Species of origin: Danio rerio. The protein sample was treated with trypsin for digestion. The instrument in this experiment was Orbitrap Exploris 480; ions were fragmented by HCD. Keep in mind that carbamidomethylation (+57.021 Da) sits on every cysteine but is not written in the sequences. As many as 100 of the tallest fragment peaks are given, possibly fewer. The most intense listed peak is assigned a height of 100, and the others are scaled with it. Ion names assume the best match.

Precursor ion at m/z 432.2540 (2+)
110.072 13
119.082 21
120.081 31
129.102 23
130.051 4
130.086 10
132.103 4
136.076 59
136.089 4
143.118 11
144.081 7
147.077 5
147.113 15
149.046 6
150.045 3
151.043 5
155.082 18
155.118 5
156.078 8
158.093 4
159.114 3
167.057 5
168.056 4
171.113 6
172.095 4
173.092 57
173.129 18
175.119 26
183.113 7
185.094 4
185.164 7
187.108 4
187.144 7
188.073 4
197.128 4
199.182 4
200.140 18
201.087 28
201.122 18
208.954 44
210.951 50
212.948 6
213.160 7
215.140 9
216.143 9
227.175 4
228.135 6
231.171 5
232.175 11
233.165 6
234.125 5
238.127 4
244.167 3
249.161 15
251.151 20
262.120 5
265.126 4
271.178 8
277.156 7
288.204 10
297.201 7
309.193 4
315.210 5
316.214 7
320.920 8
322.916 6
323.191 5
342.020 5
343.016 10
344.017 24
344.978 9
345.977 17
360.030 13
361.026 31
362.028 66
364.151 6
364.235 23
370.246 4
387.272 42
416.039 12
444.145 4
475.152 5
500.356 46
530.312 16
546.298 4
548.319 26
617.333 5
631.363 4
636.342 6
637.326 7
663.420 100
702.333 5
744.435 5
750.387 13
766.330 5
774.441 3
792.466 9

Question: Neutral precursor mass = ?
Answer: First m/z − 1.00728, then × 2: 862.493 Da.

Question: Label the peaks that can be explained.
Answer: 136.076 imm. Y, 158.093 y1-NH3, 173.092 a2, 175.119 y1, 201.087 b2, 271.178 y2-NH3, 288.204 y2, 364.151 b3, 370.246 y3-NH3, 387.272 y3, 500.356 y4, 663.420 y5, 792.466 y6

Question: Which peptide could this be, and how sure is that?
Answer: AEYIVIR [0.99]

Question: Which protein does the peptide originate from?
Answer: Alcohol dehydrogenase 8b isoform X1 (adh8b, A0AC58H0Q9), residues 149 to 155.